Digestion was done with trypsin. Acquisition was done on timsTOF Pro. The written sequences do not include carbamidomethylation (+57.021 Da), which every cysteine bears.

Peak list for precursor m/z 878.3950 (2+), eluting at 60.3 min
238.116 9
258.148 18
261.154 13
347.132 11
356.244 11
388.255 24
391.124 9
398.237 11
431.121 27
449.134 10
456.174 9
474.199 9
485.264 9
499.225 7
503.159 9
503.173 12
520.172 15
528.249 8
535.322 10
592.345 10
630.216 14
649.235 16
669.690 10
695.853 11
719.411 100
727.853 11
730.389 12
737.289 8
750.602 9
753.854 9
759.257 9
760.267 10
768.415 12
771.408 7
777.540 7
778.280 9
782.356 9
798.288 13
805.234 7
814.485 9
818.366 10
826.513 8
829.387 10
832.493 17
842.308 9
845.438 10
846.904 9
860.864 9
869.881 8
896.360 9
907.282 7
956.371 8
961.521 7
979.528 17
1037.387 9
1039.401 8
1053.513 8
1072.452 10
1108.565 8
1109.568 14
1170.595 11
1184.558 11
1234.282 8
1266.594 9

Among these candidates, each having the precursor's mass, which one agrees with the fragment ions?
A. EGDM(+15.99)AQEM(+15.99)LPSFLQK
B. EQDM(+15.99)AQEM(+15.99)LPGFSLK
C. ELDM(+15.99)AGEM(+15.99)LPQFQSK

A, namely EGDM(+15.99)AQEM(+15.99)LPSFLQK.

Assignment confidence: 99%
Matched peaks: 258.148 [y2-NH3], 388.255 [y3], 431.121 [b4-H2O], 449.134 [b4], 456.174 [b5-CH4SO], 520.172 [b5], 535.322 [y4], 630.216 [b6-H2O], 695.853 [y12-CH4SO²⁺], 719.411 [y6], 727.853 [y12²⁺], 759.257 [b7-H2O], 814.485 [y7-H2O], 832.493 [y7], 869.881 [precursor-NH3²⁺], 907.282 [b8-NH3], 961.521 [y8-H2O], 979.528 [y8], 1037.387 [b9], 1108.565 [y9]